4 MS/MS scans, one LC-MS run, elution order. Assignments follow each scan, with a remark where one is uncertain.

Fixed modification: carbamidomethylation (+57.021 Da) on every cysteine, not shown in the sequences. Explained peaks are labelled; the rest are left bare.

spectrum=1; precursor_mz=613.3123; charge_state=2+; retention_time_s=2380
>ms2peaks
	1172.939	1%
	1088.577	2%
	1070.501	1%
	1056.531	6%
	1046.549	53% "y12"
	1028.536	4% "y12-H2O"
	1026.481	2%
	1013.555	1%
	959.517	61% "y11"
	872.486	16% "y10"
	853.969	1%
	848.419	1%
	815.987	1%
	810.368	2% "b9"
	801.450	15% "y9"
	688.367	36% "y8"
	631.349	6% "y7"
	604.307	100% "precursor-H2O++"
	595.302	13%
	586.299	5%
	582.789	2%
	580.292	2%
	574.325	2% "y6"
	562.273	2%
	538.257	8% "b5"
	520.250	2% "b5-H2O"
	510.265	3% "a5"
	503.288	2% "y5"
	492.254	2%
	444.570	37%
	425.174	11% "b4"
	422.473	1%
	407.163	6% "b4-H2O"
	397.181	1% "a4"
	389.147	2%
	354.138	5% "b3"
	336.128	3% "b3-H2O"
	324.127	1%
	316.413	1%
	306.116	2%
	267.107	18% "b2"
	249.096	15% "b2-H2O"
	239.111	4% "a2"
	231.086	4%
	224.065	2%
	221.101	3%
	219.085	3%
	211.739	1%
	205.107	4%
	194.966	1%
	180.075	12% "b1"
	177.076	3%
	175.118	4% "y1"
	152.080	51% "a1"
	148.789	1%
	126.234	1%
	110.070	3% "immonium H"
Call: [Acetyl]-HSSALGGASLGAR [99%]

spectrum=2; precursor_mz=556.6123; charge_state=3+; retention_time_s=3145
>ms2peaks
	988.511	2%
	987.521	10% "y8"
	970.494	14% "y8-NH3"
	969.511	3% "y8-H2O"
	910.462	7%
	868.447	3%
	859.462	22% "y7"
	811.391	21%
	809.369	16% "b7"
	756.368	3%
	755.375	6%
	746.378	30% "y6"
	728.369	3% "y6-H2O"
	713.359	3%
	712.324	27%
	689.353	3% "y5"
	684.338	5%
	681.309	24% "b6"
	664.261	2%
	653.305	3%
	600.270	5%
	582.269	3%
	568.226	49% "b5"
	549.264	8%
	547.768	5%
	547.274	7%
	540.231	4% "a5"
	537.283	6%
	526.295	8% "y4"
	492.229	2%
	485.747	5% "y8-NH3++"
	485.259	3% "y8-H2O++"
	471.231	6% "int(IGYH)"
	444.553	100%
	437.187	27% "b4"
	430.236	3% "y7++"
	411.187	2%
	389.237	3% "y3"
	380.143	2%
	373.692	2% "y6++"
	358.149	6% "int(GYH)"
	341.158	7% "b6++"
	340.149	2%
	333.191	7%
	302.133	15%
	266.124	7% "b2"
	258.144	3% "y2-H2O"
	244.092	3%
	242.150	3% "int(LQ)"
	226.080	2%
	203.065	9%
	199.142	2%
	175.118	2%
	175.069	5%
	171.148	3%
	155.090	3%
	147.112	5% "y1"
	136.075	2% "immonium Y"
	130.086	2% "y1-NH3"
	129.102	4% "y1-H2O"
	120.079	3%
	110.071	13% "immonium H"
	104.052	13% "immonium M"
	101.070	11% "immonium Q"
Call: HQGNMLQIGYHLEK [99%]

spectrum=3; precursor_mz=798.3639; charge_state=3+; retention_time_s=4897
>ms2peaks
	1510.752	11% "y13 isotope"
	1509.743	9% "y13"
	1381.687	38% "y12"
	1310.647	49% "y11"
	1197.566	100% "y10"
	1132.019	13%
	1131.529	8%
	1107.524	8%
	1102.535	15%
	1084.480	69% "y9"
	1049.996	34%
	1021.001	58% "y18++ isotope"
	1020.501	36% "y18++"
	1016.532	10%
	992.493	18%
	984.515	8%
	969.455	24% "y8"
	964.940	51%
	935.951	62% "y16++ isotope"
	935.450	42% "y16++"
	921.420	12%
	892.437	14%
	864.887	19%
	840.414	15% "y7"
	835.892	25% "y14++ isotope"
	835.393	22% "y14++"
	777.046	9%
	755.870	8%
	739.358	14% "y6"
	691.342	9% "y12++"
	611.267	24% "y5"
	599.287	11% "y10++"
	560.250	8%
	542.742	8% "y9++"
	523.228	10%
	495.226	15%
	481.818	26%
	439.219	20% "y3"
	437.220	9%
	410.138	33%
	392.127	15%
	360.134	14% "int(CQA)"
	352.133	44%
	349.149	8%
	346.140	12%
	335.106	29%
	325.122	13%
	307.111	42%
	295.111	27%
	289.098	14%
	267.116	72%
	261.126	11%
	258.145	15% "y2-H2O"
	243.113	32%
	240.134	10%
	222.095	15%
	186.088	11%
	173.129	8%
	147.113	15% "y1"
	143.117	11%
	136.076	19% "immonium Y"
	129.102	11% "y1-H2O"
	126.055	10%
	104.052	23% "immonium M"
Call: [Carbamyl]-M[Oxidation]YGISLCQAILDETKGDYEK [99%]

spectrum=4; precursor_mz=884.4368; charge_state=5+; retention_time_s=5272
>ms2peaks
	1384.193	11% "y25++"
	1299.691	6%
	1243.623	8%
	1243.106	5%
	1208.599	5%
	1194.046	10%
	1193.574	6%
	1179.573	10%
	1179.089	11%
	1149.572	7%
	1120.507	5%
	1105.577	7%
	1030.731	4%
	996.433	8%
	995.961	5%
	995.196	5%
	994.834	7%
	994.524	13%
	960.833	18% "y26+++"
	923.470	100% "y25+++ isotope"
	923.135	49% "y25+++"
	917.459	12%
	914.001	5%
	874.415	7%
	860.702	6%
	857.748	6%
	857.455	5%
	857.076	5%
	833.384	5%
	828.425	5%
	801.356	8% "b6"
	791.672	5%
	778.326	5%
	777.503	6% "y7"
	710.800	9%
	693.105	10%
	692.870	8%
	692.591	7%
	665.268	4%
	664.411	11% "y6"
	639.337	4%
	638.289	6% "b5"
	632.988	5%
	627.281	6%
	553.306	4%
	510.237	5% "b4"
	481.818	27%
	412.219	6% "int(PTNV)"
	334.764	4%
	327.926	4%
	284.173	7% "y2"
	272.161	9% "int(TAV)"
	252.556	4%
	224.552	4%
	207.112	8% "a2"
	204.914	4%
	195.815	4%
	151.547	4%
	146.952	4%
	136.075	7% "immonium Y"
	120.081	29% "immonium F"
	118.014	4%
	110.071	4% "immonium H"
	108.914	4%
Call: AYFQQYGCTFTAVIPTNVFGPHDNFNIEDGHVLPGLIHK isolated at M+1 [25%]; AYFQQYGCTFTAVIPTNVFGPHDNFN[Deamidated]IEDGHVLPGLIHK [15%]; AYFQQYGCTFTAVIPTNVFGPHDN[Deamidated]FNIEDGHVLPGLIHK [15%]

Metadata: organism=Homo sapiens. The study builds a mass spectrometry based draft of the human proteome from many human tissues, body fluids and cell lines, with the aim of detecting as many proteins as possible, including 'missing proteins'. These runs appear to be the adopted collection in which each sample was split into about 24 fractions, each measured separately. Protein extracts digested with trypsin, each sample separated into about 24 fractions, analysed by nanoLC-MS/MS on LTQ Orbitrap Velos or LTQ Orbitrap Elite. Digested with trypsin. These are HCD spectra.